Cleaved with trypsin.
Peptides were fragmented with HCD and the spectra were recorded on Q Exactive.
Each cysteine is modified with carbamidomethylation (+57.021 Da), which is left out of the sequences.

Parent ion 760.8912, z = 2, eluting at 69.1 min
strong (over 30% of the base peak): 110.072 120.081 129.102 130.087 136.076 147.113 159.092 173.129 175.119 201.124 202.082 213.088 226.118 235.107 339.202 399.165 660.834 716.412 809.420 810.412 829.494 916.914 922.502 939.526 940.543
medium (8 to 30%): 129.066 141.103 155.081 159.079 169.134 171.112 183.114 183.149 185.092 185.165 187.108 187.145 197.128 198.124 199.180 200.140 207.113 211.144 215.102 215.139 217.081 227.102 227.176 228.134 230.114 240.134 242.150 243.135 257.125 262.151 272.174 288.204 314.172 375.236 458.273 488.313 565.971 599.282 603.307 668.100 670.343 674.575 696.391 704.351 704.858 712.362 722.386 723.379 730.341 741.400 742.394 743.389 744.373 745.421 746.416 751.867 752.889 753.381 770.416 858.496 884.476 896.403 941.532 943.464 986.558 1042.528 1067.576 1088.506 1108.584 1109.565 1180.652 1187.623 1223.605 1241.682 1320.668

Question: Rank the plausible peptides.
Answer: {"ISPDWISSM(ox)SIIR": "99%"}

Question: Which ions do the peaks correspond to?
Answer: y7 (809.42), y1 (175.12), int(PDW) (399.17), W immonium (159.09), y11 2+ (660.83), y8 (922.50), b2 (201.12), a2 (173.13), y7-CH4SO (745.42), y9 (1108.58), b5 (599.28), b6 (712.36), y4 (488.31), y10 (1223.61), y2 (288.20), y12 2+ M+1 (704.86), y6 (722.39), y10-H2O 2+ (603.31), b2-H2O (183.11), y12 2+ (704.35), y11 (1320.67)

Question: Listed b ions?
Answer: b2, b5 and b6.

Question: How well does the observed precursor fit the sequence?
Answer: A theoretical m/z of 760.8925 puts the error at -1.7 ppm.